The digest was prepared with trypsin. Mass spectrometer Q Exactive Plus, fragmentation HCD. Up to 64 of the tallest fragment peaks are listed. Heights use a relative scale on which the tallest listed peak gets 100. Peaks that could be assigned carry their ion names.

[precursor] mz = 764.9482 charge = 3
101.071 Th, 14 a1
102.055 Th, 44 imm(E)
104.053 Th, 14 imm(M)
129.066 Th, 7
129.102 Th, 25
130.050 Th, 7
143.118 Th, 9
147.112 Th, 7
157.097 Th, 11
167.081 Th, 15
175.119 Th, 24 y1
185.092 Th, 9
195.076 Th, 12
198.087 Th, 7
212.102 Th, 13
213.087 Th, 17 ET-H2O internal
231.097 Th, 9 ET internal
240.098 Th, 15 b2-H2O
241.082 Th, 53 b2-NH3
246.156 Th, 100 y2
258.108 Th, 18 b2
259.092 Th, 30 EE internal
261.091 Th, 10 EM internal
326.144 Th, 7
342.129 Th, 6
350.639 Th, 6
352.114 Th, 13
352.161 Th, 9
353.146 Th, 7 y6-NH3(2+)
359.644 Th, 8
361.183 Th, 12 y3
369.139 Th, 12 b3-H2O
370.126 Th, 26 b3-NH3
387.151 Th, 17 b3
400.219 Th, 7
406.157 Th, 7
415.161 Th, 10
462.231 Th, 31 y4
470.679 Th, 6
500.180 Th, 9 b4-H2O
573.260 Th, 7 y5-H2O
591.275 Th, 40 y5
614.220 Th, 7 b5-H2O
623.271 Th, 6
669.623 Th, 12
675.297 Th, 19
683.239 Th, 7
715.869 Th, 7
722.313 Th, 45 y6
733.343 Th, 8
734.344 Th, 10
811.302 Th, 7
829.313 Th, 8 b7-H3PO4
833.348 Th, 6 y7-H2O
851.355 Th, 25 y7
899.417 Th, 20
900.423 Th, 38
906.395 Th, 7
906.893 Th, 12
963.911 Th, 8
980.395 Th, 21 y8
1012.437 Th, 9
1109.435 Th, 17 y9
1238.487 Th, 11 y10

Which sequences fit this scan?
QEEMNS[Phospho]QQEEEEMETDAR
Certainty: confident

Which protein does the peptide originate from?
Splicing factor 3B subunit 2 (SF3B2, Q13435), residues 284 to 301.